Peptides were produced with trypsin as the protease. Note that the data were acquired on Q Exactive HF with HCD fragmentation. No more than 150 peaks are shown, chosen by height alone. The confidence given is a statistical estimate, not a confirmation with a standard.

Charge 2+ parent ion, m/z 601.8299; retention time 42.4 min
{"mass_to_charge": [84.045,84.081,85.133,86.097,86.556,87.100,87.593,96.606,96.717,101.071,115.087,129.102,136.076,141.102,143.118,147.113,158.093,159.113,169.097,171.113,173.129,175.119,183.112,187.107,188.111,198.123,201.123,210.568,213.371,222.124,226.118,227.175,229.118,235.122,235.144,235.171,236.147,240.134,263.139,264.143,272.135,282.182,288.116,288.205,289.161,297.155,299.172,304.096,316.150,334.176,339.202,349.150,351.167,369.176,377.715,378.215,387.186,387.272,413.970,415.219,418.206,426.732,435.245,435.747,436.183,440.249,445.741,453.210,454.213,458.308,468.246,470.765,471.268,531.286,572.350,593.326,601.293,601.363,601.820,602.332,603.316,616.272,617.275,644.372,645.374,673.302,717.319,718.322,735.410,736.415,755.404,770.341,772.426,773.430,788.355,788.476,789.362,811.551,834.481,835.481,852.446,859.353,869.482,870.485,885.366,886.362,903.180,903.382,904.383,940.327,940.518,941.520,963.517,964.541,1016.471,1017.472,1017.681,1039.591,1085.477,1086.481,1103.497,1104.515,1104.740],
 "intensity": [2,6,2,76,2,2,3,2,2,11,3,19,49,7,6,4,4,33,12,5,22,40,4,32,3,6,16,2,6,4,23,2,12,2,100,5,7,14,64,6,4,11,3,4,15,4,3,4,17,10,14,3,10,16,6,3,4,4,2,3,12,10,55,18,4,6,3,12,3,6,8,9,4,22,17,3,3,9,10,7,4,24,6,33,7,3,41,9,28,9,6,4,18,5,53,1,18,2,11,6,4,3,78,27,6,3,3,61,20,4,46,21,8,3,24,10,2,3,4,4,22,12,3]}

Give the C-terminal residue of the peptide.
The residue is arginine (R).

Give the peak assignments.
235.144 a2
869.482 y7
86.097 immonium L/I
263.139 b2
435.245 y7++
136.076 immonium Y
940.518 y8
175.119 y1
644.372 y5
870.485 y7 isotope
226.118 int. PQ
531.286 y4
941.520 y8 isotope
772.426 y6
435.747 y7++ isotope
289.161 y2
339.202 int. PQL
169.097 int. AP
418.206 y3
101.071 immonium Q
426.732 y7-NH3++
334.176 b3
470.765 y8++
236.147 a2 isotope
645.374 y5 isotope
141.102 int. AP-CO
264.143 b2 isotope
377.715 y6-H2O++
198.123 int. PQ-CO
755.404 y6-NH3
143.118 int. VA-CO
773.430 y6 isotope
171.113 int. VA
471.268 y8++ isotope
297.155 int. APQ
272.135 y2-NH3
158.093 y1-NH3
852.446 y7-NH3
378.215 y6-H2O++ isotope
1039.591 y9
87.100 immonium L/I isotope
227.175 int. LL
84.045 immonium E-H2O

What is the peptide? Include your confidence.
YVAPQLLENR, near certain, 99%
Likely co-fragmented peptide: VSLDATYYDR/2 at m/z 601.79, with b2 187.107, b4 415.219, y3 453.210, y4 616.272, y5 717.319, y6 788.355, y7 903.382, y8 1016.471, y9 1103.497